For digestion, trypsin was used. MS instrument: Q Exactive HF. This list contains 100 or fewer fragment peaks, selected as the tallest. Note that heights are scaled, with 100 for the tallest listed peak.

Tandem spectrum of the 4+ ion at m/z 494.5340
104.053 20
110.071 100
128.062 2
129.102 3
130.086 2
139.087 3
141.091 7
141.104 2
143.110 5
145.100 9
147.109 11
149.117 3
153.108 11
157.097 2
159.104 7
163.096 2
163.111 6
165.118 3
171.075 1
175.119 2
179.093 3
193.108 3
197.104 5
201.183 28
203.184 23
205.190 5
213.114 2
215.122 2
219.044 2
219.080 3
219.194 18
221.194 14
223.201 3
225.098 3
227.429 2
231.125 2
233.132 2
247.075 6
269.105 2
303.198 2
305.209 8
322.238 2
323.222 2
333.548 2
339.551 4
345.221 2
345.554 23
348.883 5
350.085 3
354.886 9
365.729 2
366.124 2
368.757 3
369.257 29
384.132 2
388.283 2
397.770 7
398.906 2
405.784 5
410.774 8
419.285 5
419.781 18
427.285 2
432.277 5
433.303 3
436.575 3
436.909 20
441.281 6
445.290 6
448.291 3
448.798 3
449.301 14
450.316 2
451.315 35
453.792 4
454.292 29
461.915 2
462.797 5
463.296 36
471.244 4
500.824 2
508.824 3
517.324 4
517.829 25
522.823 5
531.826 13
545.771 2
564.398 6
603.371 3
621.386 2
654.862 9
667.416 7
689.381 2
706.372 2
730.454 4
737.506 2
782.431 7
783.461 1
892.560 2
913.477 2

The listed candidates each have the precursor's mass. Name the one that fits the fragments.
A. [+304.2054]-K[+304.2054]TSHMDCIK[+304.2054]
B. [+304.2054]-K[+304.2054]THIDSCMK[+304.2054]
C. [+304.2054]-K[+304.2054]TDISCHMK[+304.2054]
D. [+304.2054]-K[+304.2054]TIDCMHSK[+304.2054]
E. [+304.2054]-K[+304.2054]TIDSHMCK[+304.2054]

Which one? A, [+304.2054]-K[+304.2054]TSHMDCIK[+304.2054]. Matched b and y ions by option: 13 for A, 4 for B, 4 for C, 4 for D and 4 for E.

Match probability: 0.99
Ion assignments: M immonium at 104.05; H immonium at 110.07; internal SH-CO at 197.10; internal DC at 219.04; internal SH at 225.10; internal HM at 269.11; cleaved tag at 305.21; b4+++ at 354.89; b1++ at 369.26; internal HMD at 384.13; b2-H2O++ at 410.77; b2++ at 419.78; y1-H2O at 433.30; b6+++ at 436.91; y1 at 451.32; b3-H2O++ at 454.29; b3++ at 463.30; b7+++ at 471.24; b4-H2O++ at 522.82; b4++ at 531.83; y2 at 564.40; b6++ at 654.86; b1 at 737.51; y4 at 782.43; y5 at 913.48